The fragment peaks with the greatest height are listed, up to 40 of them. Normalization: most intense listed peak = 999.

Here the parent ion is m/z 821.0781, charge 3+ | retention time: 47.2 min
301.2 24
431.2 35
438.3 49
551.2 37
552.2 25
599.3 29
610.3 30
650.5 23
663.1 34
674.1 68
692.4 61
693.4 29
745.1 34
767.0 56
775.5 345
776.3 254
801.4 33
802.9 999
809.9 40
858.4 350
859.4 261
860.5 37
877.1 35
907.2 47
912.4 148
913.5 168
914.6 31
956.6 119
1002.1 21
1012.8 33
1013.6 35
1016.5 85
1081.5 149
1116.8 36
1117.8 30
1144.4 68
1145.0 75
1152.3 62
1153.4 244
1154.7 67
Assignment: unknown

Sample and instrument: The study covers Homo sapiens and Mus musculus. The study asks how the CTLH (GID) ubiquitin ligase complex, directed by YPEL5, eliminates RNA-regulatory proteins during late erythropoiesis. These runs are the 12 basic reversed-phase fractions of one TMT-multiplexed proteomics experiment on sorted blood reticulocytes, apparently comparing mice deficient in UBE2H or MAEA (CTLH pathway components) with controls. Sorted reticulocytes lysed in urea, reduced/alkylated, chloroform-methanol precipitated, Trypsin/LysC digested, TMT labeled, pooled, basic pH reversed-phase fractionated (12 fractions), nanoLC on Accucore C18, Orbitrap Lumos/Ascend with FAIMS in SPS-MS3 mode. Enzyme used for proteolysis: trypsin. Frag. method: CID. Low-resolution MS/MS; allow 0.5 m/z on fragment masses.